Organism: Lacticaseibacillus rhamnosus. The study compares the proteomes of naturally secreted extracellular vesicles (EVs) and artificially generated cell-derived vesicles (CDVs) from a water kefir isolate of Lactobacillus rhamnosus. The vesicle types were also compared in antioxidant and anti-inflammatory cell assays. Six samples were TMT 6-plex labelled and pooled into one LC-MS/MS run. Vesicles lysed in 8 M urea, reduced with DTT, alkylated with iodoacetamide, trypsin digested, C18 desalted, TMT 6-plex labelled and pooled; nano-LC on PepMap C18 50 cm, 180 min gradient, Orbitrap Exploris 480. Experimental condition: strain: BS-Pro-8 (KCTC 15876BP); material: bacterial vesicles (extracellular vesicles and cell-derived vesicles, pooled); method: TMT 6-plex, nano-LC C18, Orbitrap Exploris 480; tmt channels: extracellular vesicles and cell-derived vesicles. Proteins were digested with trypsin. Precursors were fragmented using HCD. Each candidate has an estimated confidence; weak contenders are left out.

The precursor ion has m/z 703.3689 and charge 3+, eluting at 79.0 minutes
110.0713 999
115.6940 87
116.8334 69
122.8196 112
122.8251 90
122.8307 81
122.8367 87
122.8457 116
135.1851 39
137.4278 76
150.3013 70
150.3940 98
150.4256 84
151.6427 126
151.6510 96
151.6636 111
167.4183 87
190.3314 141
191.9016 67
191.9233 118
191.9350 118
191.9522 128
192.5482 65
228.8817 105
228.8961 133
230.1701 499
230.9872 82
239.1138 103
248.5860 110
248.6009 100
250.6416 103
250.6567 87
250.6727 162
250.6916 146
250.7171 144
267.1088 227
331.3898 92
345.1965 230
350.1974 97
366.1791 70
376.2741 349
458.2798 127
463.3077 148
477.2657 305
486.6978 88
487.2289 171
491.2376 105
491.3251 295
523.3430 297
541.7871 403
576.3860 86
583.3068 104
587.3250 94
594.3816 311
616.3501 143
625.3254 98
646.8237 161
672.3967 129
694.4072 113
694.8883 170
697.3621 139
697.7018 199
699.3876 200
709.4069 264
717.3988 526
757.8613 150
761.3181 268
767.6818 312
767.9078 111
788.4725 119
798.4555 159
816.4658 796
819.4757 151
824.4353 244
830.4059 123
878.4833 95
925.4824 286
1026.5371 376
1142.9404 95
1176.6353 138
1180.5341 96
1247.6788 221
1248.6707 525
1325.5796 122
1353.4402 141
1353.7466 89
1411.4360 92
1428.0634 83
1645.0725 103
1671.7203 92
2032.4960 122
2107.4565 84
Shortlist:
1) [TMT6plex]-DGTLTVHETTDDAFK[TMT6plex], almost certain, 99%
Error: +0.5 ppm
Matched intensity: 49%
Cleavages seen: 12 of 14
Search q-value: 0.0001
Protein's organism: Lacticaseibacillus rhamnosus
Neutral mass: 2107.085 Da
Stretches of unproven order: G2-L4
What each peak is:
110.07 immonium H
230.17 cleaved tag
239.11 int. HE-CO
267.11 int. HE
345.20 b1
366.18 int. VHE
376.27 y1
477.27 b7^2
523.34 y2
541.79 b8^2
583.31 b9-H2O^2
594.38 y3
616.35 b4
646.82 y9^2
697.36 precursor-H2O^3
697.70 precursor-H2O^3 iso1
699.39 b5-H2O
709.41 y4
717.40 b5
757.86 b12^2
788.47 a6
798.46 b6-H2O
816.47 b6
824.44 y5
925.48 y6
1026.54 y7